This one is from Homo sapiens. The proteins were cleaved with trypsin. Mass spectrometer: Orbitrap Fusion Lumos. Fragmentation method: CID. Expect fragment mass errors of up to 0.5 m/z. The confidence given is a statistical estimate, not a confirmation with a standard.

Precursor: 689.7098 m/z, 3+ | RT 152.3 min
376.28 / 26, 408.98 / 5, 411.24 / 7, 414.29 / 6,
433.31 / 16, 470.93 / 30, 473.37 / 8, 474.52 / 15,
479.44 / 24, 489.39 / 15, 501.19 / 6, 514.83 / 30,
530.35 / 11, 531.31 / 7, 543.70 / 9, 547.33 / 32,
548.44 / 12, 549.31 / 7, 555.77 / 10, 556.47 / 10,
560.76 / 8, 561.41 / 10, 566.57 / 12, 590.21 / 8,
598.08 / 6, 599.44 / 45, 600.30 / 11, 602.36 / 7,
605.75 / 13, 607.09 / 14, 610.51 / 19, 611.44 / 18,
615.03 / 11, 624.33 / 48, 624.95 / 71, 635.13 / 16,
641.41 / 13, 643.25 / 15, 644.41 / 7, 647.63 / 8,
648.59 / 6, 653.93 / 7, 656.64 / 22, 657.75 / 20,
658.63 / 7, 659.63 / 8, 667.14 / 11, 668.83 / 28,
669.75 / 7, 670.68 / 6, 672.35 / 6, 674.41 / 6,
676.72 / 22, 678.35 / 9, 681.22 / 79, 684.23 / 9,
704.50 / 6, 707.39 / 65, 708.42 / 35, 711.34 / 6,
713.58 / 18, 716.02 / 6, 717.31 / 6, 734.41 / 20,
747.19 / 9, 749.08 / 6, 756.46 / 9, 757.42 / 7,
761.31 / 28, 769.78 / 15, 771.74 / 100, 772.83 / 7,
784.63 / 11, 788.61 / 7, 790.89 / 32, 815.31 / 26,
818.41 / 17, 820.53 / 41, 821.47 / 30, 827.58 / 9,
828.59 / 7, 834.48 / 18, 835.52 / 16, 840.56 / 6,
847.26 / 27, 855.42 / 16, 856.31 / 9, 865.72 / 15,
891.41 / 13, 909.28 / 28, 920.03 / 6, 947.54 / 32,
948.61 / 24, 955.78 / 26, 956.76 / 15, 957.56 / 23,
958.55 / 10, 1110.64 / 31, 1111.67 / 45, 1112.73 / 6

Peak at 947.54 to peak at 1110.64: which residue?
The observed gap, 163.10, agrees with the residue mass of tyrosine (Y), 163.06.

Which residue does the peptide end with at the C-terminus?
The residue is lysine (K).

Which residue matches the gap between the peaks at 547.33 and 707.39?
The residue mass of cysteine (C) with carbamidomethylation is 160.03, which matches the gap of 160.06.

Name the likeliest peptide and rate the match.
[TMT6plex]-EALGSFIYHLC[Carbamidomethyl]NGK[TMT6plex]
Confidence: high
Other candidates: none close

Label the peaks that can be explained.
376.28 is y1; 433.31 is y2; 547.33 is y3; 707.39 is y4; 820.53 is y5; 957.56 is y6; 479.44 is y6 2+; 560.76 is y7 2+; 734.41 is y10 2+; 855.42 is y13 2+; 834.48 is b6; 947.54 is b7; 474.52 is b7 2+; 1110.64 is b8; 555.77 is b8 2+; 624.33 is b9 2+; 681.22 is b10 2+; 818.41 is b12 2+; 530.35 is y3-NH3; 548.44 is y3 iso1; 708.42 is y4 iso1; 948.61 is b7 iso1; 958.55 is y6 iso1

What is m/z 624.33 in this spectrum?
The signal at m/z 624.33 is annotated b9 2+: the first 9 residues (EALGSFIYH), charge 2+.

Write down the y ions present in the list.
y1, y2, y3, y4, y5, y6, y7, y10 and y13.

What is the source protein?
Integral membrane protein 2C (ITM2C, Q9NQX7), residues 212 to 225.